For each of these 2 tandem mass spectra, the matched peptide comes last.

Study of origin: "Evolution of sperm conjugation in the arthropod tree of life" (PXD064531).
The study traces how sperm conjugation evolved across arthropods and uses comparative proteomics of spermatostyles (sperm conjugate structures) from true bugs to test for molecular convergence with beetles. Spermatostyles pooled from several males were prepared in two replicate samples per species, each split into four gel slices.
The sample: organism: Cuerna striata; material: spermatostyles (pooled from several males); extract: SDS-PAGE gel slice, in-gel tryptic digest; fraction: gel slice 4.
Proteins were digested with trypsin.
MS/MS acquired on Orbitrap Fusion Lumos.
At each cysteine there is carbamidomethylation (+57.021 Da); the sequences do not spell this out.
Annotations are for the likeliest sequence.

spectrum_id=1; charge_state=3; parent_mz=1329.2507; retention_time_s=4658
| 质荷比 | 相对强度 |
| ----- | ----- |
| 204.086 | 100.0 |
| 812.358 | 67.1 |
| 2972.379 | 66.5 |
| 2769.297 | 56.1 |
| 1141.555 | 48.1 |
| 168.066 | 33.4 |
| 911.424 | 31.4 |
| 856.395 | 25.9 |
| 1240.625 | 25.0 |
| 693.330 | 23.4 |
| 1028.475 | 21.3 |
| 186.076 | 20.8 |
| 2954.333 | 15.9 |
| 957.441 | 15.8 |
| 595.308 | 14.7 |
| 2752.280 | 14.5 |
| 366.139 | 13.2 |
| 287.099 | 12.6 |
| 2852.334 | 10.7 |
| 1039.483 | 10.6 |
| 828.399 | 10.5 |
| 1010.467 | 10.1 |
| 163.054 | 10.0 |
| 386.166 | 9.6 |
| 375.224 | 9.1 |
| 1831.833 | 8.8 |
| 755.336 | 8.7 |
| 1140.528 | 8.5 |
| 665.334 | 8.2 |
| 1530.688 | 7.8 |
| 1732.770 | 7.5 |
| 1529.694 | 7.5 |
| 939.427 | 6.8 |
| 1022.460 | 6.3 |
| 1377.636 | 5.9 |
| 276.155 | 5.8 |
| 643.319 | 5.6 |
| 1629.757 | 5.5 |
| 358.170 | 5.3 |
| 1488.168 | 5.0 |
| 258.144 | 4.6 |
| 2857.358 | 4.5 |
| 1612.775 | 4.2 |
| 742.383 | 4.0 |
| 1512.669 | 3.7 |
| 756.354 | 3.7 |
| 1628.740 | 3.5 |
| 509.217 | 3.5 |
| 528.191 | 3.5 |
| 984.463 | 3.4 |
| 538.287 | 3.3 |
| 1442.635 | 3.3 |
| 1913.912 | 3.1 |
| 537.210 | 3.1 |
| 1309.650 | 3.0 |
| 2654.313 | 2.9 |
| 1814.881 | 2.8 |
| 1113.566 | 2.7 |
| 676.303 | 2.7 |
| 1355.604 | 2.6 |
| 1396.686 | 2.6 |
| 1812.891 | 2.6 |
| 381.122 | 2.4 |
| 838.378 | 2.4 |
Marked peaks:
204.09 → HexNAc oxonium
812.36 → y7
2972.38 → Y1
2769.30 → Y0
1141.56 → b11
168.07 → HexNAc-2H2O oxonium
911.42 → y8
856.40 → b8
1240.63 → b12
693.33 → b7
1028.48 → b10
186.08 → HexNAc-H2O oxonium
957.44 → b9
595.31 → y5
366.14 → HexHexNAc oxonium
287.10 → b3
1039.48 → y9
828.40 → a8
1010.47 → b10-H2O
386.17 → b4
375.22 → y3
755.34 → y6
1140.53 → y10
665.33 → a7
1530.69 → y14+i
1529.69 → y14
939.43 → b9-H2O
1022.46 → y9-NH3
276.16 → y2
1629.76 → b16
358.17 → a4
258.14 → y2-H2O
1612.78 → b16-NH3
1512.67 → y14-NH3
756.35 → b15-NH3²⁺
1628.74 → y15
528.19 → Hex2HexNAc oxonium
538.29 → y4
1442.64 → y13
1913.91 → y18
1309.65 → b13-H2O
2654.31 → y25
1113.57 → a11
676.30 → b7-NH3
1355.60 → y12
1396.69 → b14-H2O
1812.89 → y17
381.12 → CGY internal
838.38 → b8-H2O
Best match: DGNVIGHYTALVSSN[+1216.4229]TTQVGCGYVEK [90%]

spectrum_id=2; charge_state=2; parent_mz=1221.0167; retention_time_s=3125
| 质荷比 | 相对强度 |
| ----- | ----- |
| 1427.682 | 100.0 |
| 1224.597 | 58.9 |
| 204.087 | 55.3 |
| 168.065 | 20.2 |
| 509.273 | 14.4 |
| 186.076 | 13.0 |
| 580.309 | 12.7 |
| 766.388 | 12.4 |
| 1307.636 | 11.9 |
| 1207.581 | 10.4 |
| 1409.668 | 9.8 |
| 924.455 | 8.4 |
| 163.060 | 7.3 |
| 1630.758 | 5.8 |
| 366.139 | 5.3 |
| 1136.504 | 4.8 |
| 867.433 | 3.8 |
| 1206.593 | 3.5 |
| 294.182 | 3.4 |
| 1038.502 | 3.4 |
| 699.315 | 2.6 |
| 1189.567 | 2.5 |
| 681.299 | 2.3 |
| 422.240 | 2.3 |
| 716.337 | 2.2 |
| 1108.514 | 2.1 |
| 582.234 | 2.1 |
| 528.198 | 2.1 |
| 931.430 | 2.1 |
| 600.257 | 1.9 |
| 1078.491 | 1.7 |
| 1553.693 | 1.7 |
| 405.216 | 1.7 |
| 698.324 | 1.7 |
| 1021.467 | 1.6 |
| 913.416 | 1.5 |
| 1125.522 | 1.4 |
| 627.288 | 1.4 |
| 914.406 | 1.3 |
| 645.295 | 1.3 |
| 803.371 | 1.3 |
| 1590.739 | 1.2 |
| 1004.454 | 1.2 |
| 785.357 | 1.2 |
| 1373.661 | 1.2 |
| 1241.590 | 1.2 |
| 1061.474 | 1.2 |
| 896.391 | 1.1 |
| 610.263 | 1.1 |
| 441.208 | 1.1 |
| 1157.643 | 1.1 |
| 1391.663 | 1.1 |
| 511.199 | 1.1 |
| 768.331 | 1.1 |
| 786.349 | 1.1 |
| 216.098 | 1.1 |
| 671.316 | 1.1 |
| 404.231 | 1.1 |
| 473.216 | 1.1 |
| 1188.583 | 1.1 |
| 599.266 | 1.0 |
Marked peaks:
1427.68 → Y1
1224.60 → Y0
204.09 → HexNAc oxonium
168.07 → HexNAc-2H2O oxonium
509.27 → y4
186.08 → HexNAc-H2O oxonium
580.31 → y5
766.39 → y6
924.46 → y8
1630.76 → Y2
366.14 → HexHexNAc oxonium
867.43 → y7
294.18 → y2
1038.50 → y9
699.32 → b7-NH3
422.24 → y3
716.34 → b7
1108.51 → y10-NH3
528.20 → Hex2HexNAc oxonium
931.43 → b9
1078.49 → b10
405.22 → y3-NH3
698.32 → b7-H2O
1021.47 → y9-NH3
913.42 → b9-H2O
1125.52 → y10
627.29 → b6-H2O
914.41 → b9-NH3
645.30 → b6
803.37 → b8
785.36 → b8-H2O
1061.47 → b10-NH3
441.21 → b5-H2O
786.35 → b8-NH3
216.10 → SQ internal
404.23 → y3-H2O
473.22 → WASQ internal
Best match: VSN[+1216.4229]GTWASQFK [90%]